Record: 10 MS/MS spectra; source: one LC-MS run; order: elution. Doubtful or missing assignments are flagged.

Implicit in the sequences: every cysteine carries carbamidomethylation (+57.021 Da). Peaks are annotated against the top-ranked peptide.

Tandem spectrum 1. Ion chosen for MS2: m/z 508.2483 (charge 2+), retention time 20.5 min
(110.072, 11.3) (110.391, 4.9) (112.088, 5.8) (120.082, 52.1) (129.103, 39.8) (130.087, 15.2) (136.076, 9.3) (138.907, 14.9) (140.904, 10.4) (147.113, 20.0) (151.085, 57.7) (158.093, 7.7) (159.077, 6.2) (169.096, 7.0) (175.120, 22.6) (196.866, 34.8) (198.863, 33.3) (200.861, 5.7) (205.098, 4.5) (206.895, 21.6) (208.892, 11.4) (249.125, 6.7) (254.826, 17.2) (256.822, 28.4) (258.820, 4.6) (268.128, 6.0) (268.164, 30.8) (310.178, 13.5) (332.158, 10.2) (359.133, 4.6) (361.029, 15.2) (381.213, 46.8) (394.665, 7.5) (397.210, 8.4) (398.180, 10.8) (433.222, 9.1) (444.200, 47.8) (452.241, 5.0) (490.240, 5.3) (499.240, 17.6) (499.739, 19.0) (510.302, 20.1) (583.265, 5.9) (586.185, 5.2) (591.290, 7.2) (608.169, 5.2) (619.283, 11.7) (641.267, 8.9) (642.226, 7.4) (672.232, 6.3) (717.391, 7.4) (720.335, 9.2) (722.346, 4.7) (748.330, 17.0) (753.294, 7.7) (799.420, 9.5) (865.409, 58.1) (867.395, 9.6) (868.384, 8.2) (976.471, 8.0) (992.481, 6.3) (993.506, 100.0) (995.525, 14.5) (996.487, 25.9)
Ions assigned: -
Putative peptide: none found

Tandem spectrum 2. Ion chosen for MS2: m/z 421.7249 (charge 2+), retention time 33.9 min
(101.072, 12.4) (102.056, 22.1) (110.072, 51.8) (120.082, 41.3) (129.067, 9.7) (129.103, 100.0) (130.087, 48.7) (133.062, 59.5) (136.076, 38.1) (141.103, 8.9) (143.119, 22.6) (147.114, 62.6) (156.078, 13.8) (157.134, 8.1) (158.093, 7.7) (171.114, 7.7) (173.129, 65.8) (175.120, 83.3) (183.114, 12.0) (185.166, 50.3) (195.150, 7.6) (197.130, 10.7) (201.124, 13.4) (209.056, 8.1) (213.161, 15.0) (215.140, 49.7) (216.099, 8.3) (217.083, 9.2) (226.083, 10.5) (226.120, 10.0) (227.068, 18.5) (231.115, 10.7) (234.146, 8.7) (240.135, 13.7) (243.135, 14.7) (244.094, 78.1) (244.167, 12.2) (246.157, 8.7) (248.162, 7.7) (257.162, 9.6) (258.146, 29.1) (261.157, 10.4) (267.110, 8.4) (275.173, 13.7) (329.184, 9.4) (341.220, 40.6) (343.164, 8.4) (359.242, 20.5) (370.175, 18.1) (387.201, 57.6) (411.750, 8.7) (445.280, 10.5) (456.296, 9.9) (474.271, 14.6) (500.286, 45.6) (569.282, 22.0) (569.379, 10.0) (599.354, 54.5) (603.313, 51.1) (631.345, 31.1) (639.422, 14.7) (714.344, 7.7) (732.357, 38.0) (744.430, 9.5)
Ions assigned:
mz,ion
175.120,y1 +R
387.201,y3 +PD
500.286,y4 +L
599.354,y5 +V
244.094,b2 +DQ
343.164,b3 +V
158.093,y1-NH3
370.175,y3-NH3
226.083,b2-H2O
227.068,b2-NH3
216.099,a2
341.220,int(QVL)
101.072,imm Q
Putative peptide: DQVLPDR
Assignment confidence: favoured

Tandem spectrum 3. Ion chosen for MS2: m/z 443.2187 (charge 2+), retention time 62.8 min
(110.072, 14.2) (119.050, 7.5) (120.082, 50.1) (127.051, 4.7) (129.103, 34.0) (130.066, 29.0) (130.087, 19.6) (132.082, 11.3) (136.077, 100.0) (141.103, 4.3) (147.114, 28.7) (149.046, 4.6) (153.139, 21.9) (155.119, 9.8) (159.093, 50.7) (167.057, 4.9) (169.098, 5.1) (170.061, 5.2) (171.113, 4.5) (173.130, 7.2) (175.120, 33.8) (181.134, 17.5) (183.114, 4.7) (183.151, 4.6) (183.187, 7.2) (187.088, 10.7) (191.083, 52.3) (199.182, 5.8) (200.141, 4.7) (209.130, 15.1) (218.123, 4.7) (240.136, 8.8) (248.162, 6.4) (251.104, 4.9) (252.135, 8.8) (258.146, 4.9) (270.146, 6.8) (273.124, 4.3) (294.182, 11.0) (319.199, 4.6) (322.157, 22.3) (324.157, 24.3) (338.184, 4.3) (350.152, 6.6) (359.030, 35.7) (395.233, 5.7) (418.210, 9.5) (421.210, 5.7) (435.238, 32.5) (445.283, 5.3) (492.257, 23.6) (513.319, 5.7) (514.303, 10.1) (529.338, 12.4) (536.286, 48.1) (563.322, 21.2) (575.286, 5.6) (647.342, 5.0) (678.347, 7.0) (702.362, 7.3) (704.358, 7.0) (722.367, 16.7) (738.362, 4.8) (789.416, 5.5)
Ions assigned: -
Putative peptide: no peptide assigned

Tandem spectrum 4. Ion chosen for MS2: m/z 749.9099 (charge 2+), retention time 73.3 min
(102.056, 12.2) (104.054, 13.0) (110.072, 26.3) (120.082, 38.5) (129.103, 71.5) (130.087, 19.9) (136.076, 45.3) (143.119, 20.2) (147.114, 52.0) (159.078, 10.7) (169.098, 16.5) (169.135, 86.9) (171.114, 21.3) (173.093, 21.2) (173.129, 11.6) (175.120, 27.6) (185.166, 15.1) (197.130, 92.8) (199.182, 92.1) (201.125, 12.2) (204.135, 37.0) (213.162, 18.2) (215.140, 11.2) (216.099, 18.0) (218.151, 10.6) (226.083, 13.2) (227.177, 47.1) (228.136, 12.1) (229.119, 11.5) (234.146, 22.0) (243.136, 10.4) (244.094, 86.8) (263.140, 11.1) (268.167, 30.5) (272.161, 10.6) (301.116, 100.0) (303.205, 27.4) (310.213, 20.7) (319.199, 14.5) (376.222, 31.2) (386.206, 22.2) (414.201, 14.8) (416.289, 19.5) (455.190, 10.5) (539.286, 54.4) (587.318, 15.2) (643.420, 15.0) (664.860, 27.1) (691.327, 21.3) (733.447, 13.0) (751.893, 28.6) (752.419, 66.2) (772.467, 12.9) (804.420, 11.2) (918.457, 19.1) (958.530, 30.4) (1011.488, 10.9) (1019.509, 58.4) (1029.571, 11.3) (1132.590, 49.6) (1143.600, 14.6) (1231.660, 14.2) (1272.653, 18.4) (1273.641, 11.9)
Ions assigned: -
Putative peptide: no reliable match
Part of the spectrum fits: VAPVITNINDEVSK, 2+, precursor 749.91. Ions: y1 147.114, b2 171.114, y2 234.146, b3 268.167, y6 691.327, y8 918.457, y10 1132.590, y11 1231.660

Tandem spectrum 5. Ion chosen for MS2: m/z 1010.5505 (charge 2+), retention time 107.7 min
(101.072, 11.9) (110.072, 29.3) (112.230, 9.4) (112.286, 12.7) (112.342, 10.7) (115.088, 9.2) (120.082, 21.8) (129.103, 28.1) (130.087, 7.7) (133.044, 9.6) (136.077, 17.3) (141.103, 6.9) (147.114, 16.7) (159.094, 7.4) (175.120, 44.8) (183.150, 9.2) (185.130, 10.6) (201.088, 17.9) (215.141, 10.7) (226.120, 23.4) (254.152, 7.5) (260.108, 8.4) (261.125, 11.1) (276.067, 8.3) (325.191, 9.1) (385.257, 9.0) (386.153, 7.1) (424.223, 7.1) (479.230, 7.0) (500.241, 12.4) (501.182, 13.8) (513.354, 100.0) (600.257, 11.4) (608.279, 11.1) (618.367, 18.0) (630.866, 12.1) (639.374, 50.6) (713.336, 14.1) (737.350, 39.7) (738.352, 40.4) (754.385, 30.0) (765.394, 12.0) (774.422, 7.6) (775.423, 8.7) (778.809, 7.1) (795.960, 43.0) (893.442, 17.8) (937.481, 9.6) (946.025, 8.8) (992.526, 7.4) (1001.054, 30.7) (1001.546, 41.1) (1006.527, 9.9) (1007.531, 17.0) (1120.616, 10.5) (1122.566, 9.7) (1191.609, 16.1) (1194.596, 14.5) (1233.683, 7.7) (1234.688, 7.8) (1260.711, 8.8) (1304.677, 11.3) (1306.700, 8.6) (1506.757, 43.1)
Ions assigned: -
Putative peptide: unassigned

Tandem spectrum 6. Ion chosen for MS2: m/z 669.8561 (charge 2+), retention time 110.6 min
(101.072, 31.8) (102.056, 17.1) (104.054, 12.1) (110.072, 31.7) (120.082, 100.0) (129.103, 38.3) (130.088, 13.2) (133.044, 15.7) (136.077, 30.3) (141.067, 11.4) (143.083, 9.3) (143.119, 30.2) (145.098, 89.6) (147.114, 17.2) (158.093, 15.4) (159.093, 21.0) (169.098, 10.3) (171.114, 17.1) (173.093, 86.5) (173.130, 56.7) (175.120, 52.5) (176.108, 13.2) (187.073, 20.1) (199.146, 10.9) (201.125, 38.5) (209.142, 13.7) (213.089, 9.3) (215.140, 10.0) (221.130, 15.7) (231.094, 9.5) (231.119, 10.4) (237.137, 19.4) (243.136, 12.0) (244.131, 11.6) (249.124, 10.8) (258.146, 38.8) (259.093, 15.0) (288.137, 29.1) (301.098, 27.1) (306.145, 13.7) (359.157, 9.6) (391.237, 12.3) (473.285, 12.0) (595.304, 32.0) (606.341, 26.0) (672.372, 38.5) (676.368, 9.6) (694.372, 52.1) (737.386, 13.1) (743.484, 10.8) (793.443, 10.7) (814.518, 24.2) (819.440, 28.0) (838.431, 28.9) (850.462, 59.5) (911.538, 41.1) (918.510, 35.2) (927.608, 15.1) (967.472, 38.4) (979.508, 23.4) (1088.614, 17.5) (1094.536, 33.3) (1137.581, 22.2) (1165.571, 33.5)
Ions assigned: -
Putative peptide: no peptide assigned
Part of the spectrum fits: FTGIVFPGETLR, 2+, precursor 668.87. Ions: y1 175.120, b2 249.124, b3 306.145, y6 672.372, b8 819.440, y8 918.510, y10 1088.614

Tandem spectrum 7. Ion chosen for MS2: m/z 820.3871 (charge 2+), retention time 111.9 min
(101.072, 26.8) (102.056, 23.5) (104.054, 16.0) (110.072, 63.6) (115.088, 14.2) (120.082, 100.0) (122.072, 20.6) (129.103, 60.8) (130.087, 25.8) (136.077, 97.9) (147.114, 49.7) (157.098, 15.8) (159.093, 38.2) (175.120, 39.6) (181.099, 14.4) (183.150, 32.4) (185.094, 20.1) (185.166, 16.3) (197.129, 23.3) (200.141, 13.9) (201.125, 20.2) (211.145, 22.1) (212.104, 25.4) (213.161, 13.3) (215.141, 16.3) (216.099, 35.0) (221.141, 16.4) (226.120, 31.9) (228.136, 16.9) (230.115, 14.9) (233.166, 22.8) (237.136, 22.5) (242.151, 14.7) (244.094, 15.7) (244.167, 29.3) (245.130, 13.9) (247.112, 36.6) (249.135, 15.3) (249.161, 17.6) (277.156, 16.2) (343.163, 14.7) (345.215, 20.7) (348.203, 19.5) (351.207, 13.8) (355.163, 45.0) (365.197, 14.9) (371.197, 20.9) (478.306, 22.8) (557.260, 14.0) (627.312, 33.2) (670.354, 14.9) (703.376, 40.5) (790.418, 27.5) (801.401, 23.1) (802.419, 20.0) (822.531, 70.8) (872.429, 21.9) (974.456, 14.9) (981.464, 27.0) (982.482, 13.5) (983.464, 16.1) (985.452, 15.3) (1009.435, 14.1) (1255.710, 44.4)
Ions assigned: -
Putative peptide: no reliable match

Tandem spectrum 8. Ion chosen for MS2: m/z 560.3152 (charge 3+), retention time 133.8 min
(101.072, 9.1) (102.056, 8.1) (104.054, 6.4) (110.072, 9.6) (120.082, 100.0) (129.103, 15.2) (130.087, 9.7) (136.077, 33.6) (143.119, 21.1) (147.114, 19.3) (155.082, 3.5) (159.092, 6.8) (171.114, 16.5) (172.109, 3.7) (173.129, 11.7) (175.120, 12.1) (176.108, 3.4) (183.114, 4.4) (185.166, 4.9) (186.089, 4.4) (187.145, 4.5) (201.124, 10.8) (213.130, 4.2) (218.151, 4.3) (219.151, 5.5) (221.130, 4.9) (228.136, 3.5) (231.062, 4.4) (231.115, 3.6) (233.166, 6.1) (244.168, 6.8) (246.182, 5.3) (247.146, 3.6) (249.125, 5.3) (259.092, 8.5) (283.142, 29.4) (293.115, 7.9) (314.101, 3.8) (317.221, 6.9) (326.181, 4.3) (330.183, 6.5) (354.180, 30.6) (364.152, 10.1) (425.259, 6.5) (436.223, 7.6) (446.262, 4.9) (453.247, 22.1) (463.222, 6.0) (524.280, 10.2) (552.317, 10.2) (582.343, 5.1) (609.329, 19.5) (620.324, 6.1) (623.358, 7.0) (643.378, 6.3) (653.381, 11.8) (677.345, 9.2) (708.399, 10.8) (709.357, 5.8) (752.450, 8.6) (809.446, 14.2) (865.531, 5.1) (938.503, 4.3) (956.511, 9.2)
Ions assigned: -
Putative peptide: unidentified
Part of the spectrum fits: VAPGQAVVFTVYEAVK, 3+, precursor 559.98. Ions: y1 147.114, b2 171.114, y2 246.182, y3 317.221, y4 446.262, b5 453.247, b6 524.280, y5 609.329, y8 956.511

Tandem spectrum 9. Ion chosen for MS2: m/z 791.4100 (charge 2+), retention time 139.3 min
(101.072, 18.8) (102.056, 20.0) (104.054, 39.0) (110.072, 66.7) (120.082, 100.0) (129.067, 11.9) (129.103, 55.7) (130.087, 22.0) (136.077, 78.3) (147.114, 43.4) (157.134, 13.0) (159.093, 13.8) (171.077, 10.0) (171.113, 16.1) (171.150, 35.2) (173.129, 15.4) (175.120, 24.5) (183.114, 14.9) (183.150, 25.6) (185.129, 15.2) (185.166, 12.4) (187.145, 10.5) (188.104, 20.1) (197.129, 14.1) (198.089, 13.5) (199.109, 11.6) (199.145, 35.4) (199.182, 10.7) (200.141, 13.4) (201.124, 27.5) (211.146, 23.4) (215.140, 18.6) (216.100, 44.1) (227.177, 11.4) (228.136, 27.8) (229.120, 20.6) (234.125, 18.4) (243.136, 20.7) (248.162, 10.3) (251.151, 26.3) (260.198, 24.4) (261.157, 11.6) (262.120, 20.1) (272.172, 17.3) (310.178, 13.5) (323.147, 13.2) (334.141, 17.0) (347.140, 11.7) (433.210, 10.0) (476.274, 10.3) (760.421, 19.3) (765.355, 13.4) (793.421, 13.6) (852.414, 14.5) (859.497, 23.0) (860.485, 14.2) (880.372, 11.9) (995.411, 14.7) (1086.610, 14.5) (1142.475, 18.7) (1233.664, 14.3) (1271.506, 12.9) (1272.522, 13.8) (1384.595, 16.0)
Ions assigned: -
Putative peptide: unassigned

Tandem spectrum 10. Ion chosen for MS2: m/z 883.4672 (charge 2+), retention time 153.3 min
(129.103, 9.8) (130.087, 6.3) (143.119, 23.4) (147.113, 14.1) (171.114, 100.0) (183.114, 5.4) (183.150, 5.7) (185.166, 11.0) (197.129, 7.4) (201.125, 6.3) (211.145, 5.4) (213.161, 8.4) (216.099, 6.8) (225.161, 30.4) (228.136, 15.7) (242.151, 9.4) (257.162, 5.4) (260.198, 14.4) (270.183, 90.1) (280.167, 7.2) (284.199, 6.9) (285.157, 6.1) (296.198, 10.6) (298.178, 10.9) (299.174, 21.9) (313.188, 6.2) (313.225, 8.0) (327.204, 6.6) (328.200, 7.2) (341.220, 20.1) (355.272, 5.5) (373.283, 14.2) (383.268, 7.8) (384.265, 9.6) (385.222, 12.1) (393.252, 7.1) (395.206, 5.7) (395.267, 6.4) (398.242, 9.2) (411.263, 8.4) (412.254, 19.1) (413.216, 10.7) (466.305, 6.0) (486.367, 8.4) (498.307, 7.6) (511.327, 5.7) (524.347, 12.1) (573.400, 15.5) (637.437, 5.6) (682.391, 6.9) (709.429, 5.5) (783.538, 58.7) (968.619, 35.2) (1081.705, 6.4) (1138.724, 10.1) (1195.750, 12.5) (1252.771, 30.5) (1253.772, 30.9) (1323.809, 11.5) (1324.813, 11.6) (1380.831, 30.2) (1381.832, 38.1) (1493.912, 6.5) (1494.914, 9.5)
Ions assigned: -
Putative peptide: unidentified
Part of the spectrum fits: VAVLGAGGGIGQPLSLLLK, 2+, precursor 882.05. Ions: y1 147.113, b2 171.114, y2 260.198, b3 270.183, y3 373.283, b4 383.268, y4 486.367, b6 511.327, y5 573.400, b9 682.391, y7 783.538, y9 968.619, y10 1081.705, y11 1138.724, y16 1493.912

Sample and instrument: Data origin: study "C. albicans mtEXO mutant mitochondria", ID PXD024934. The sample was obtained from Candida albicans. Sample details: material: isolated mitochondria; extract: FASP trypsin digest. The proteins underwent trypsin digestion. Which instrument and fragmentation? LTQ Orbitrap Elite and HCD.